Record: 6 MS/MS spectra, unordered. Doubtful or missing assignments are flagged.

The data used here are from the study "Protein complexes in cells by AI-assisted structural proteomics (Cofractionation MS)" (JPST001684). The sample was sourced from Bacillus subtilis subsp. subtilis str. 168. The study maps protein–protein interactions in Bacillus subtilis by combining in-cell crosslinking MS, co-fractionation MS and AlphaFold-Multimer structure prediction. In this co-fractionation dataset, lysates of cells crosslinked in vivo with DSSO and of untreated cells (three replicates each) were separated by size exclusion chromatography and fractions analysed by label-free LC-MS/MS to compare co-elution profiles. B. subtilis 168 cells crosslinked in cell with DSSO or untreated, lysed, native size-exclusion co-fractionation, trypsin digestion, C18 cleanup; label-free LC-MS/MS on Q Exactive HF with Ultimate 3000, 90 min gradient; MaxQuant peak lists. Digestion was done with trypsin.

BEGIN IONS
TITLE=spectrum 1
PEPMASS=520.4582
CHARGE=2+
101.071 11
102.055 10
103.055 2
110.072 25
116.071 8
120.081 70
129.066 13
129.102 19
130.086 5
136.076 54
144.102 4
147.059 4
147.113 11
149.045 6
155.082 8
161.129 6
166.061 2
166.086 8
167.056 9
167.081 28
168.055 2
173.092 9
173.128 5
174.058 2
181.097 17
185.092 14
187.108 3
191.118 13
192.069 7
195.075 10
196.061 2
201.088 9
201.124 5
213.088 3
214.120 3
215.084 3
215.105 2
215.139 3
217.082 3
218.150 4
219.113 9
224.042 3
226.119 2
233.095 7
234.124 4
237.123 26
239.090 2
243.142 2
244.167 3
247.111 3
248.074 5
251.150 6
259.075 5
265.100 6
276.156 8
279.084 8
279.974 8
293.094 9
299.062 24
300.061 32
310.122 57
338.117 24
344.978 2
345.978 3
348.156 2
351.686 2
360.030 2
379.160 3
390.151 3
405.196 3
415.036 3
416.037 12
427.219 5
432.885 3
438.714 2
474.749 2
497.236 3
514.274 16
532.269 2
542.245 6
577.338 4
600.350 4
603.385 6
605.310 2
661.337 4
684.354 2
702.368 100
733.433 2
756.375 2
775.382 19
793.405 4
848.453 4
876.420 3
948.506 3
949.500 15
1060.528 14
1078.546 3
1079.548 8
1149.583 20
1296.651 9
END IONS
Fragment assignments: none
Putative peptide: unknown

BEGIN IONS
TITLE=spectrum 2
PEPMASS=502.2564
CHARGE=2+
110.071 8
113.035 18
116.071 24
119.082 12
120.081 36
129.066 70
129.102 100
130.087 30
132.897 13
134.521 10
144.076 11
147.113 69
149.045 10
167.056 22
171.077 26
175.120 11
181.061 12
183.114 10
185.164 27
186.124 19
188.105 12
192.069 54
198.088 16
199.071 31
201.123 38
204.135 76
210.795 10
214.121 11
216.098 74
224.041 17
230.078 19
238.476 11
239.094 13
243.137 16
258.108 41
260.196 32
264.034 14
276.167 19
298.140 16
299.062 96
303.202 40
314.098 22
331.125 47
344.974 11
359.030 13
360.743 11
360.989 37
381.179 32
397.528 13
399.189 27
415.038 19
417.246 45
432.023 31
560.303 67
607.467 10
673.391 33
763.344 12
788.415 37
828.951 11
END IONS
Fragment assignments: none
Putative peptide: unidentified

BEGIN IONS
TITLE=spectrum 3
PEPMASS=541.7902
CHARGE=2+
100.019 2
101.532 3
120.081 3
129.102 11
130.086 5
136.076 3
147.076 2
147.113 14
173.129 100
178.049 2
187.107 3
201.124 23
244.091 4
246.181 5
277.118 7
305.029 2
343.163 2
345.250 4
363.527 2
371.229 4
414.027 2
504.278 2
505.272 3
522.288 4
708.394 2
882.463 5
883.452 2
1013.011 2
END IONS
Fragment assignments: none
Putative peptide: unassigned

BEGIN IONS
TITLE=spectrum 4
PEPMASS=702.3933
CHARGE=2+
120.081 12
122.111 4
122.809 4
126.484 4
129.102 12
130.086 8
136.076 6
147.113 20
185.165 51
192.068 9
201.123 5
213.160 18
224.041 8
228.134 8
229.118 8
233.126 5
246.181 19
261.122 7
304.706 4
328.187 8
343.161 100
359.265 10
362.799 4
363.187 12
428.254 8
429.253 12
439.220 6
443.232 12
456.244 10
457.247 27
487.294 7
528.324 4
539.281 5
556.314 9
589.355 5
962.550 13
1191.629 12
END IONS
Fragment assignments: none
Putative peptide: no peptide assigned

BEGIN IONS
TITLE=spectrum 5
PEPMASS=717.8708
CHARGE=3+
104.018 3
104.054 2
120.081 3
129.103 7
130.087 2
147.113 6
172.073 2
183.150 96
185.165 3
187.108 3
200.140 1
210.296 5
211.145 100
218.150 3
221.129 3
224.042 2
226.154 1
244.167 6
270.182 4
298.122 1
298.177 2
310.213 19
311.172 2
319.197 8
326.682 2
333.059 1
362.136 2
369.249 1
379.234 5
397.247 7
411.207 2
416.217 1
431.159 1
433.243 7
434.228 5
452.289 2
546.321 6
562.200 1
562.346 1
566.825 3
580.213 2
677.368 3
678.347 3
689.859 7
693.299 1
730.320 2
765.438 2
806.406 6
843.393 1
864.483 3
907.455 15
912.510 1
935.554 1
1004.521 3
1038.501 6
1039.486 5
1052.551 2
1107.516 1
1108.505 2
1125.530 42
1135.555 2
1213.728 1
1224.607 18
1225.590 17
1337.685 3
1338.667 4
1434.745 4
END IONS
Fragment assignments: none
Putative peptide: no reliable match

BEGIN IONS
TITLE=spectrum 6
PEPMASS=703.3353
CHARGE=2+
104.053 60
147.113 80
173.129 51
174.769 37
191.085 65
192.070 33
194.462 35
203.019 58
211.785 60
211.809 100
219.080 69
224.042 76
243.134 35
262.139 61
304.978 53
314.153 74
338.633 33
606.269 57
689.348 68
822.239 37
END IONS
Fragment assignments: none
Putative peptide: not identified